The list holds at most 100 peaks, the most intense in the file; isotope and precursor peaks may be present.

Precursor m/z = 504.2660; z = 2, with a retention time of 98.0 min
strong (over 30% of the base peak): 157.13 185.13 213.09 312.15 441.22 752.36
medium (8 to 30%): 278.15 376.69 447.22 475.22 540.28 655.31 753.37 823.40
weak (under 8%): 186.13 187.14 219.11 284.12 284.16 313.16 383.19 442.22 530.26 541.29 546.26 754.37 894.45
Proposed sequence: LAAPDVYMK
How sure: 0.99
PTMs: none
Theoretical neutral mass: 1006.5158 Da
Precursor error: +1.7 ppm
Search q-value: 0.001
Neutral mass: 1006.517 Da
Termini: one end was not made by the enzyme
Interpreted peaks:
a2	157.13
b2	185.13
b2 M+1	186.13
internal-PD	213.09
y2	278.15
internal-APD	284.12
internal-PDV	312.15
internal-PDV M+1	313.16
y6^2	376.69
internal-APDV	383.19
y3	441.22
y3 M+1	442.22
internal-PDVY	475.22
y4	540.28
y4 M+1	541.29
y5	655.31
y6	752.36
y6 M+1	753.37
y6 M+2	754.37
y7	823.40

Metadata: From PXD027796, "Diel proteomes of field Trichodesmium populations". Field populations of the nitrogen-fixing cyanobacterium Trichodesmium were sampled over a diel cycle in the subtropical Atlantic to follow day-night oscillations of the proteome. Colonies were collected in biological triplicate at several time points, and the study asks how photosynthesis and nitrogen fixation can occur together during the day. Conditions of this sample: organism: Trichodesmium; material: colonies of mixed morphology; setting: open ocean surface, subtropical Atlantic; extract: SDS protein extract, tryptic digest. Protein digestion was performed with trypsin. Which instrument? Q Exactive HF.